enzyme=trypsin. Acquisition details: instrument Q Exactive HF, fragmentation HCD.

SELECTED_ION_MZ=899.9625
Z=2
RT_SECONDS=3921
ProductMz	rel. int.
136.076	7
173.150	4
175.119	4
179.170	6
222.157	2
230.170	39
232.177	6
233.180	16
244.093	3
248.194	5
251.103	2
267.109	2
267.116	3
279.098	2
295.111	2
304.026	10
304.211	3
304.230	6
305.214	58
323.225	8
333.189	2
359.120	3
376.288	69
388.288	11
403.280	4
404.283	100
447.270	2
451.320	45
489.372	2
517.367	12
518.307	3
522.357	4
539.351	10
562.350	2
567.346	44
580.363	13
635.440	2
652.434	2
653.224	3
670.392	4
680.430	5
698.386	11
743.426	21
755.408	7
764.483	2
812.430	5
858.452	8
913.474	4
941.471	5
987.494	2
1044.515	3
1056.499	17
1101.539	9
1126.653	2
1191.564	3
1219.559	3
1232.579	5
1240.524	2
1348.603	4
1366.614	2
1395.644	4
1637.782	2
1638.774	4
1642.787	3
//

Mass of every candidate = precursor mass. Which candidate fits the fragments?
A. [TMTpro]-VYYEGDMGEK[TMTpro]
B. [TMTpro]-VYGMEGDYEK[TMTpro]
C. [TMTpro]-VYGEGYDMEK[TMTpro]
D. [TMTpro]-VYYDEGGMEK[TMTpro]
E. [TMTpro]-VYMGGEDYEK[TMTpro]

Answer: E
Matching b and y ions: 8 for A, 14 for B, 8 for C, 8 for D and 18 for E.

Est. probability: 0.99
Assignments: {"451.32": "y1", "580.36": "y2", "743.43": "y3", "858.45": "y4", "987.49": "y5", "1044.52": "y6", "1101.54": "y7", "1232.58": "y8", "1395.64": "y9", "404.28": "b1", "567.35": "b2", "698.39": "b3", "755.41": "b4", "812.43": "b5", "941.47": "b6", "1056.50": "b7", "1219.56": "b8", "1348.60": "b9", "562.35": "y2-H2O", "376.29": "a1", "539.35": "a2", "670.39": "a3", "913.47": "a6", "1191.56": "a8", "244.09": "internal GGE", "251.10": "internal DY-CO", "267.12": "internal YM-CO", "279.10": "internal DY", "295.11": "internal YM", "359.12": "internal GGED", "136.08": "immonium Y", "305.21": "cleaved tag"}